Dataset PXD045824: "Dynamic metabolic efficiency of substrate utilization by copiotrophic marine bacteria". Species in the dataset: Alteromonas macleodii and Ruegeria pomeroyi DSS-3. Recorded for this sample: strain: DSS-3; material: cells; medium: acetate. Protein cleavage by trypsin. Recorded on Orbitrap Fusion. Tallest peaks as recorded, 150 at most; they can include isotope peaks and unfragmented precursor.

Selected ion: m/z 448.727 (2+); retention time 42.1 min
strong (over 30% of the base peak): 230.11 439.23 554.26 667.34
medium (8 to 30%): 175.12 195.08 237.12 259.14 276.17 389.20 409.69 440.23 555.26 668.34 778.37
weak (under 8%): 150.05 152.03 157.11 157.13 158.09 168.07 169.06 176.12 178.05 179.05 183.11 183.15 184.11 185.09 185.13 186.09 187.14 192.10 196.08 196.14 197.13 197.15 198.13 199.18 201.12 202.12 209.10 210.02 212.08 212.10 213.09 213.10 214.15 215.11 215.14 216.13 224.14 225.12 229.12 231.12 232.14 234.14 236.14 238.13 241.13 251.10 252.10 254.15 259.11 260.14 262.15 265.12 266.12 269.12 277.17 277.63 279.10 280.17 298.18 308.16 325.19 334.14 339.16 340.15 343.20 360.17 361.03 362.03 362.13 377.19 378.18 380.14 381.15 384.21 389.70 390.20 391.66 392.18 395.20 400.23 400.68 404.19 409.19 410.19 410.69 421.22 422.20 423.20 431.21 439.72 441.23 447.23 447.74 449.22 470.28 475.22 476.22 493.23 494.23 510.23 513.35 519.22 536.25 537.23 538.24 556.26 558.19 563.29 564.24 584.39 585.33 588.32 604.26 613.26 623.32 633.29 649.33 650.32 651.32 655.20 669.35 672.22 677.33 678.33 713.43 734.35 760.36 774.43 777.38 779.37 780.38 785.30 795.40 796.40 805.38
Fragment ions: {"157.11": "y1-H2O", "158.09": "y1-NH3", "175.12": "y1", "176.12": "y1+i", "201.12": "internal ID-CO", "202.12": "a2", "212.10": "b2-H2O", "213.09": "b2-NH3", "213.10": "b2-H2O+i", "229.12": "internal ID", "230.11": "b2", "231.12": "b2+i", "237.12": "internal YT-CO", "238.13": "internal YT-CO+i", "251.10": "internal DY-CO", "252.10": "internal DY-CO+i", "259.14": "y2-NH3", "260.14": "y2-NH3+i", "265.12": "internal YT", "266.12": "internal YT+i", "276.17": "y2", "277.17": "y2+i", "277.63": "y4^2", "279.10": "internal DY", "325.19": "b3-H2O", "343.20": "b3", "362.13": "internal DYT-H2O", "380.14": "internal DYT", "381.15": "internal DYT+i", "389.20": "y6-H2O^2", "389.70": "y6-H2O^2+i", "390.20": "y6-H2O^2+2i", "392.18": "internal IDY", "421.22": "y3-H2O", "422.20": "y3-NH3", "423.20": "y3-NH3+i", "439.23": "y3", "439.72": "p-H2O^2", "440.23": "y3+i", "493.23": "internal IDYT", "494.23": "internal IDYT+i", "536.25": "y4-H2O", "537.23": "y4-NH3", "538.24": "y4-NH3+i", "554.26": "y4", "555.26": "y4+i", "556.26": "y4+2i", "604.26": "b5-NH3", "649.33": "y5-H2O", "650.32": "y5-NH3", "651.32": "y5-NH3+i", "667.34": "y5", "668.34": "y5+i", "669.35": "y5+2i", "777.38": "y6-H2O", "778.37": "y6-NH3", "779.37": "y6-NH3+i", "780.38": "y6-NH3+2i", "795.40": "y6", "796.40": "y6+i"}
Hits: {"TQIDYTR": 0.99}
Elemental formula: C38H61N11O14 | Cleavages seen: 6 of 6 | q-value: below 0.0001 | Species: Ruegeria pomeroyi